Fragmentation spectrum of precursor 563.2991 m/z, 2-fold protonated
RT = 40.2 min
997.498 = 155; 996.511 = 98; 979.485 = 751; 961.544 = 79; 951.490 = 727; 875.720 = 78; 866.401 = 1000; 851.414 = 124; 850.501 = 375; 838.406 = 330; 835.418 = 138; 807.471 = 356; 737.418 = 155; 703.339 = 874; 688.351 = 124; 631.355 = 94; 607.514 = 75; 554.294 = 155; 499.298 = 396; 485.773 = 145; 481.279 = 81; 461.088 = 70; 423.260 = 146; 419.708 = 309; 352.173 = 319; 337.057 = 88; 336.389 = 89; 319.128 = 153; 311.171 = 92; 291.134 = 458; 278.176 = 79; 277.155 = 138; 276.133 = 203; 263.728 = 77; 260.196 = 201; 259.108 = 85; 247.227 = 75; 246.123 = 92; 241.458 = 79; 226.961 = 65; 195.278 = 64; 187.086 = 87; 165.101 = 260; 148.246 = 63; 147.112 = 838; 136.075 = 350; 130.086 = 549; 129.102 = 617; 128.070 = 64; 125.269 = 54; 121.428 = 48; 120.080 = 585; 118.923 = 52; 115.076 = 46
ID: [+26.0157]-EYLRDYLK (confidence 0.85)
Modified residues: an acetaldehyde adduct on the N-terminus | Calculated mass: 1124.5866 Da | Mass error: -2.6 ppm | Explained intensity: 64% | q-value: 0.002 | Protein: Candidate bifunctional family GT51 beta-glycosyltransferase/PBP transpeptidase (Candidate murein polymerase) Glycosyltransferase family 51 (Fjoh_0889, A5FLJ8) | Observed mass: 1124.584 Da
Assignments: y1 +K = 147.112; y2 +L = 260.196; y3 +Y = 423.260; y6 +LRD = 807.471; y7++ +Y = 485.773; b2 +[+26.0157]-EY = 319.128; b5 +LRD = 703.339; b5++ = 352.173; b6 +Y = 866.401; b7 +L = 979.485; y1-H2O = 129.102; y1-NH3 = 130.086; a1 = 128.070; a2 = 291.134; a6 = 838.406; a7 = 951.490; precursor-H2O++ = 554.294; YL internal = 277.155; imm. Y = 136.075

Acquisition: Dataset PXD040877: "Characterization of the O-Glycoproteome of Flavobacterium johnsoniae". Sampled organism(s): Flavobacterium johnsoniae UW101. Conditions of this sample: strain: UW101; extract: SDS-PAGE gel bands, trypsin digest. Proteins were cut into peptides with trypsin. The data come from Orbitrap Fusion Lumos.